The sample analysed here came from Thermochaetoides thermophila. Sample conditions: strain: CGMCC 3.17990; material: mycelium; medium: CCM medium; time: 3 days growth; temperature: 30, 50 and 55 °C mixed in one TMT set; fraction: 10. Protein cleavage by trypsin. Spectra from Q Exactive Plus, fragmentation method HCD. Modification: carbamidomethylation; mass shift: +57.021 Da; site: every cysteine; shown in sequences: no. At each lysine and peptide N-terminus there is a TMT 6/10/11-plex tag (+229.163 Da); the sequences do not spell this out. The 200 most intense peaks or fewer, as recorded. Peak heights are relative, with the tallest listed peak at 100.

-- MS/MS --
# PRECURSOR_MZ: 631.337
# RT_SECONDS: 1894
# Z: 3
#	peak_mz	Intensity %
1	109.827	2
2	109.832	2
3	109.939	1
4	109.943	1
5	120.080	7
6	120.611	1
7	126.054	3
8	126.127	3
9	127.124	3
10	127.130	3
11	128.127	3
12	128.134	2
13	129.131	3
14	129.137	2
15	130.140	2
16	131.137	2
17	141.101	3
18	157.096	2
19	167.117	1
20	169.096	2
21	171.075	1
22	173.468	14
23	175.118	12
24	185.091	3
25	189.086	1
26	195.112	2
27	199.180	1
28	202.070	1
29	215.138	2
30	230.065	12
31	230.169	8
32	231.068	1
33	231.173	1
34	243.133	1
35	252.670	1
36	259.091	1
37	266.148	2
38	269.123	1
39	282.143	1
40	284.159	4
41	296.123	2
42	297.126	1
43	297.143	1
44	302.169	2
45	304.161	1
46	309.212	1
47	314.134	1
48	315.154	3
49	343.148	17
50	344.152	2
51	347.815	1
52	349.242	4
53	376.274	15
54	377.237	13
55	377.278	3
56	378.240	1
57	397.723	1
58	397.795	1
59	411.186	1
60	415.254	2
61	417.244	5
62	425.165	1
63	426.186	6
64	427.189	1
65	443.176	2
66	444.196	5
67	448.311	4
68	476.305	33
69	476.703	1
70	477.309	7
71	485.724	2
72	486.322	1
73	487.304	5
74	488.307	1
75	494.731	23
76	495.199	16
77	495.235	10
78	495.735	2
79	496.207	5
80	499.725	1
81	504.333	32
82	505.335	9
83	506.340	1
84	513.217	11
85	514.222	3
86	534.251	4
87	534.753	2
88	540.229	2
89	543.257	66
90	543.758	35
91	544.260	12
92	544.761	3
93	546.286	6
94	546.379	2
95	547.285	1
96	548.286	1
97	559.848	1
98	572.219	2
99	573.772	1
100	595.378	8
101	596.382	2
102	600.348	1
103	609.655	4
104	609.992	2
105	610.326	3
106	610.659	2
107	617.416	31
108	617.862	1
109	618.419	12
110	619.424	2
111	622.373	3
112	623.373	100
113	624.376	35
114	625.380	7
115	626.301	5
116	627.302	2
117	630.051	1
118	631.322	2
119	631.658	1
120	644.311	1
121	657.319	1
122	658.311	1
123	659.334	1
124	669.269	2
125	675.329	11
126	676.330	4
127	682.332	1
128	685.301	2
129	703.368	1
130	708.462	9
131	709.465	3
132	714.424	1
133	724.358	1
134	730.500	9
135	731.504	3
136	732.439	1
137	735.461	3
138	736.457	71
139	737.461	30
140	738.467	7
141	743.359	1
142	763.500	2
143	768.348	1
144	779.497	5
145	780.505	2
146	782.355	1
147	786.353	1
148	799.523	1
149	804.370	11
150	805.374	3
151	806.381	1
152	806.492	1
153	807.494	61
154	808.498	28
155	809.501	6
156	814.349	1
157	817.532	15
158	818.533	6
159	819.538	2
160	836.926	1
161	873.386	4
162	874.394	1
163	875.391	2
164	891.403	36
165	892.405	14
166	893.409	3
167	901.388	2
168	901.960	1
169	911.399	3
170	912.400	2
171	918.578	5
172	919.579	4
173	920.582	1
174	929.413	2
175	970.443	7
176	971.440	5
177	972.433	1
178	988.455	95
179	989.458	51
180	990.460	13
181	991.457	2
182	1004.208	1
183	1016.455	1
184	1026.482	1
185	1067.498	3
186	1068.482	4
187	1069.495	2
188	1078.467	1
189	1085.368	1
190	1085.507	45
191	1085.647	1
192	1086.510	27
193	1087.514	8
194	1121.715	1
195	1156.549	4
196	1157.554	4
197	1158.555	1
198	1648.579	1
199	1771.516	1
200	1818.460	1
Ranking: {"FVFIAPPSEEELER": "99%"}
Mods: only the fixed ones
Molecular formula: C85[13C]4H135N18[15N]O26
Cleavages seen: 13 of 13
Source protein: Guanylate kinase (CTHT_0035690, G0S705)
Location: 123-136
Taxon: Chaetomium thermophilum
Assigned peaks: 120.080 Imm-F, 126.127 tag reporter, 127.124 tag reporter, 127.130 tag reporter, 128.127 tag reporter, 128.134 tag reporter, 129.131 tag reporter, 129.137 tag reporter, 130.140 tag reporter, 131.137 tag reporter, 141.101 internal AP-CO, 157.096 internal PS-CO, 167.117 internal PP-CO, 169.096 internal AP, 175.118 y1, 185.091 internal PS, 195.112 internal PP, 215.138 internal EL-CO, 230.169 intact tag, 231.173 intact tag isotope, 243.133 internal EL, 259.091 internal EE, 266.148 internal APP, 282.143 internal PPS, 296.123 internal PSE-H2O, 304.161 y2, 314.134 internal PSE, 349.242 a1, 377.237 b1, 378.240 b1 isotope, 411.186 internal PPSE, 417.244 y3, 443.176 internal PSEE, 448.311 a2, 476.305 b2, 477.309 b2 isotope, 485.724 y8-H2O++, 494.731 y8++, 495.235 y8++ isotope, 495.735 y8++ 2nd isotope, 534.251 y9-H2O++, 534.753 y9-H2O++ isotope, 540.229 internal PPSEE, 543.257 y9++, 543.758 y9++ isotope, 544.260 y9++ 2nd isotope, 544.761 y9++ 3rd isotope, 546.286 y4, 547.285 y4 isotope, 572.219 internal PSEEE, 595.378 a3, 596.382 a3 isotope, 623.373 b3, 624.376 b3 isotope, 625.380 b3 2nd isotope, 657.319 y5-H2O, 669.269 internal PPSEEE, 675.329 y5, 676.330 y5 isotope, 685.301 internal PSEEEL, 708.462 a4, 709.465 a4 isotope, 736.457 b4, 737.461 b4 isotope, 738.467 b4 2nd isotope, 779.497 a5, 780.505 a5 isotope, 786.353 y6-H2O, 804.370 y6, 805.374 y6 isotope, 806.381 y6 2nd isotope, 807.494 b5, 808.498 b5 isotope, 809.501 b5 2nd isotope, 873.386 y7-H2O, 874.394 y7-H2O isotope, 891.403 y7, 892.405 y7 isotope, 893.409 y7 2nd isotope, 970.443 y8-H2O, 971.440 y8-H2O isotope, 988.455 y8, 989.458 y8 isotope, 990.460 y8 2nd isotope, 991.457 y8 3rd isotope, 1067.498 y9-H2O, 1068.482 y9-NH3, 1085.507 y9, 1086.510 y9 isotope, 1087.514 y9 2nd isotope, 1156.549 y10, 1157.554 y10 isotope, 1158.555 y10 2nd isotope